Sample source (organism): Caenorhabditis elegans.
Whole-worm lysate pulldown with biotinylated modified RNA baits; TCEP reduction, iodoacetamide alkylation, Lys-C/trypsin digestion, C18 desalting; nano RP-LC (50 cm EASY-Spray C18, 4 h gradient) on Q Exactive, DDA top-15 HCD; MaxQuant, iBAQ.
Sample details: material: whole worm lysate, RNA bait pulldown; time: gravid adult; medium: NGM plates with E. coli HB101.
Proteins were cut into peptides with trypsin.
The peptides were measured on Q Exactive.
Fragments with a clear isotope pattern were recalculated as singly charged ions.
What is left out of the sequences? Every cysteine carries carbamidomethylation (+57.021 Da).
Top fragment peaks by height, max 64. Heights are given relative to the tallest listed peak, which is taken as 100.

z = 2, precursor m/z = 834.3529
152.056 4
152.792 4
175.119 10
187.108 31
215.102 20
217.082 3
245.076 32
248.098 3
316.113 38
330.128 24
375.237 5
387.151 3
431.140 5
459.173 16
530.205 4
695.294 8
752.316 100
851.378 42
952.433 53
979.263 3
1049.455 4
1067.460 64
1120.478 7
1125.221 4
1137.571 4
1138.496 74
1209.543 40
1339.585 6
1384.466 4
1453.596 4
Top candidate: DVDEAADTVGCCSLR
Certainty: confident
Theoretical neutral mass: 1666.6927 Da | Explained intensity: 94% | Protein match: DNA topoisomerase 1 (top-1, O17966) | Protein positions: 536-550 | Order not fixed by the main ion series: D1-V2, S13-L14
Peaks accounted for: y1+ (175.12) | a2+ (187.11) | b2+ (215.10) | int(DT) (217.08) | int(DE) (245.08) | int(DEA) (316.11) | b3+ (330.13) | y3+ (375.24) | int(DEAA) (387.15) | b4+ (459.17) | b5+ (530.21) | y5+ (695.29) | y6+ (752.32) | y7+ (851.38) | y8+ (952.43) | y9-H2O+ (1049.46) | y9+ (1067.46) | y10-H2O+ (1120.48) | y10+ (1138.50) | y11+ (1209.54) | y13+ (1453.60)